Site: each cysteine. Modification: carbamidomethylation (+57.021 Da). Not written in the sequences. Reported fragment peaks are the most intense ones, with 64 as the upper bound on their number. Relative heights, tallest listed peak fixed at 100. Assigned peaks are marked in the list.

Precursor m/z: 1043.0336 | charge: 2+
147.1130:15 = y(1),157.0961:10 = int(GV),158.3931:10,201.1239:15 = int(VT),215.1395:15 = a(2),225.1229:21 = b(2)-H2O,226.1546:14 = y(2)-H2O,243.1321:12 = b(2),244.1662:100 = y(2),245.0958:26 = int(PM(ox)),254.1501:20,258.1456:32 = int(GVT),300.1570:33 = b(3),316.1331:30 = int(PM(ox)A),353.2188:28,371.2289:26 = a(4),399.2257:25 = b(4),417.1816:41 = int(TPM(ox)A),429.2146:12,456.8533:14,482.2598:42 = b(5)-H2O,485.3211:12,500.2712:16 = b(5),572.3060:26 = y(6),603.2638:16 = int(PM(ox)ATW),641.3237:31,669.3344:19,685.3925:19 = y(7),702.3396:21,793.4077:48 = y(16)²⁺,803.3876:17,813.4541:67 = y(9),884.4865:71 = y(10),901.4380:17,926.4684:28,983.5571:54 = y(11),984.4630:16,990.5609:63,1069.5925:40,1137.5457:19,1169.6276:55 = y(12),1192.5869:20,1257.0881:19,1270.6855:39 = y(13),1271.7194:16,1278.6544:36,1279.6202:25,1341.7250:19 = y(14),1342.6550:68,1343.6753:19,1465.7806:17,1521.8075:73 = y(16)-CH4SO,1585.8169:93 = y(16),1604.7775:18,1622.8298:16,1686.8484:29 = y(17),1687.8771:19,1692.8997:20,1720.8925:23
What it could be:
1) ELGVTPM(ox)ATWVAGALGGVDPK - strong, 90%
Chemical formula: C93H149N23O29S | Calculated mass: 2084.0612 Da | Error: -4.1 ppm | Bonds covered: 14 of 20 | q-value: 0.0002 | Source protein: Acetyl-CoA acetyltransferase (ANACAC_00256, B0M9N4) | Residues: 267-287 | Protein's organism: Anaerostipes caccae

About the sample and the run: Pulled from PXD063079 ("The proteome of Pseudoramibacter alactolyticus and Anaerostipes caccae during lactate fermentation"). The study covers Anaerostipes caccae and Pseudoramibacter alactolyticus. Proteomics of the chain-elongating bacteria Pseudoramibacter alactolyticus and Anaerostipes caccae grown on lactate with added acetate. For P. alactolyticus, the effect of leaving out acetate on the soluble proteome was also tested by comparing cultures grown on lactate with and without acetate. Recorded for this sample: material: cells; time: mid-exponential phase. Protein cleavage by trypsin. Mass spectrometer Q Exactive, fragmentation HCD.